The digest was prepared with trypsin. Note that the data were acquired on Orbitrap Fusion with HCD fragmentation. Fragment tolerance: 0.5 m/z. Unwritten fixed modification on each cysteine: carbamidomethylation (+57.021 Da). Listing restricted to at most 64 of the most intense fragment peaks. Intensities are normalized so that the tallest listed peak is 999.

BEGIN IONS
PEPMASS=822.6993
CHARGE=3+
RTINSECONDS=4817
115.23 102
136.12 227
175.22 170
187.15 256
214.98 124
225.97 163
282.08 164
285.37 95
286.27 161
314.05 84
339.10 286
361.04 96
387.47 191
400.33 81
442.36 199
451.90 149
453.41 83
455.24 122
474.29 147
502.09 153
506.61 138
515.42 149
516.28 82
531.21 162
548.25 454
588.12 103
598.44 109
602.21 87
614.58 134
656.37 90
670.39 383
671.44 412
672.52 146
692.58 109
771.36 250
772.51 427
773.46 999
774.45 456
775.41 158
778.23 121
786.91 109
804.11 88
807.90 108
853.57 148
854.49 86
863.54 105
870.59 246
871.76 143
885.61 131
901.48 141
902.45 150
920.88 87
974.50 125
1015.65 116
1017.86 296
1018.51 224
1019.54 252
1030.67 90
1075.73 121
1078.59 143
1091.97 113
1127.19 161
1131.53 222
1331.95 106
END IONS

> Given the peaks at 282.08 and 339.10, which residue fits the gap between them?
The peaks are 57.02 apart, matching glycine (G) with residue mass 57.02.

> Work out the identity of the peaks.
773.46: y_6, 774.45: y_6 M+1, 548.25: y_4, 671.44: y_11²⁺, 339.10: b_4, 136.12: immonium Y, 387.47: y_6²⁺, 175.22: y_1, 282.08: b_3, 531.21: y_4-NH3 or a_6, 502.09: b_5, 515.42: y_8²⁺, 901.48: y_7

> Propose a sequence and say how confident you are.
(-17.03)-QGLGYGTDEYGDPTQQPQPFER - 0.99